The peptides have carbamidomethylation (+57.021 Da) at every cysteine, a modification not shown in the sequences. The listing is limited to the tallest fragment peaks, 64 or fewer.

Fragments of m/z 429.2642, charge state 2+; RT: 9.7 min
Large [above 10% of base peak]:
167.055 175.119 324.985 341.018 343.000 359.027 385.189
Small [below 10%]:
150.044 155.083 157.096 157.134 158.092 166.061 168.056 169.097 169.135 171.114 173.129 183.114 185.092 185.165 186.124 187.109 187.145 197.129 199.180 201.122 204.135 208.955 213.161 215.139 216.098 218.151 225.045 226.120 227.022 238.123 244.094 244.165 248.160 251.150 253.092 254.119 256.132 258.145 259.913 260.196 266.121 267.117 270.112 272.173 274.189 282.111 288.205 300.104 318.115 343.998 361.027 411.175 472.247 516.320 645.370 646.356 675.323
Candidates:
1. VIENVKR (0.65)
2. VINKDLR (0.20)
Neutral mass: 856.514 Da
Fragment assignments, assuming the first: y1+ 175.119 | y5+ 645.370 | a2+ 185.165 | y1-NH3+ 158.092 | y4+ 516.320 | b2+ 213.161

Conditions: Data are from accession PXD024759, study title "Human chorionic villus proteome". Sample source (organism): Homo sapiens. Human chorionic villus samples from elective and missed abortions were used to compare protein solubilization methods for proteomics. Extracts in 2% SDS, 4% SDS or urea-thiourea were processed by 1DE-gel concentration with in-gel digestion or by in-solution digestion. Recorded for this sample: material: chorionic villus. The sample was digested using trypsin. Acquisition was done on Q Exactive.